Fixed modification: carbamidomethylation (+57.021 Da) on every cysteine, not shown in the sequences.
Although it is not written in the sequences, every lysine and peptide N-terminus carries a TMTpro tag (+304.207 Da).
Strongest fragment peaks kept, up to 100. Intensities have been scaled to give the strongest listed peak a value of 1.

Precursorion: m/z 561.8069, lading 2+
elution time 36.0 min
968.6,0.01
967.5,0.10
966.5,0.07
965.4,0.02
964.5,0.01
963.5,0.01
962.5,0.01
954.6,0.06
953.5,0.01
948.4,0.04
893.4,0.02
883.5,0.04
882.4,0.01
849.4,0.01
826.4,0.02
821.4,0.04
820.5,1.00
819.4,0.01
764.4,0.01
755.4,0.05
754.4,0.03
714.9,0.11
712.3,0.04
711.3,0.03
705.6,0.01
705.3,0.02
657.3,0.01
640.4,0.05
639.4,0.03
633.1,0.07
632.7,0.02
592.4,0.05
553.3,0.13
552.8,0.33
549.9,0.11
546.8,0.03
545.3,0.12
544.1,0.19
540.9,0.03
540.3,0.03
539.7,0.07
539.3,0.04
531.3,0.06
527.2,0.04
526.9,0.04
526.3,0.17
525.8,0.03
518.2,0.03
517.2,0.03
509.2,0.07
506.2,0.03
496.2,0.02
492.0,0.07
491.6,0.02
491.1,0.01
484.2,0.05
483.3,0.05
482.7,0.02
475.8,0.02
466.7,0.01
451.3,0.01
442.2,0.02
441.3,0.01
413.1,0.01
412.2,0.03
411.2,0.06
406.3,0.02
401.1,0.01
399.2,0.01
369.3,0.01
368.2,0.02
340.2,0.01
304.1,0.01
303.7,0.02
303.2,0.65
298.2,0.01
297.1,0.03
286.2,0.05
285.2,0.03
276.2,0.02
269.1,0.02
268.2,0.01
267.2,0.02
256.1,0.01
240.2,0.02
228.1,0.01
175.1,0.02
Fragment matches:
* 285.2 = y2-18
* 286.2 = y2-17
* 303.2 = y2
* 531.3 = y4
* 552.8 = prec-18(2+)
* 592.4 = b3
* 820.5 = b5
* 821.4 = b5 13C
* 948.4 = b6
Putative IDs:
1. TGEIDQR - fairly confident, 95%
Molecular formula: C40[13C]7H80N12[15N]2O17
Theoretical neutral mass: 1121.6001 Da
Matched intensity: 44%
Bond coverage: 3 of 6
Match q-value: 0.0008
Species: Streptomyces formicae
Observed mass: 1121.599 Da
Order not fixed by the main ion series: T1-E3, I4-D5

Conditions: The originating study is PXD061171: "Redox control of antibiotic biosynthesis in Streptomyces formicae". This one is from Streptomyces formicae. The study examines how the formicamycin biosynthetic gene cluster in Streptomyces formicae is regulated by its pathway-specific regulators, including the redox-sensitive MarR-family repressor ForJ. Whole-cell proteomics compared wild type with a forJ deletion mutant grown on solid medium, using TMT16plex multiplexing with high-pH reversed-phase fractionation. Protein cleavage by trypsin. The instrument in this experiment was Orbitrap Eclipse; ions were fragmented by CID. Fragment tolerance: 0.5 m/z.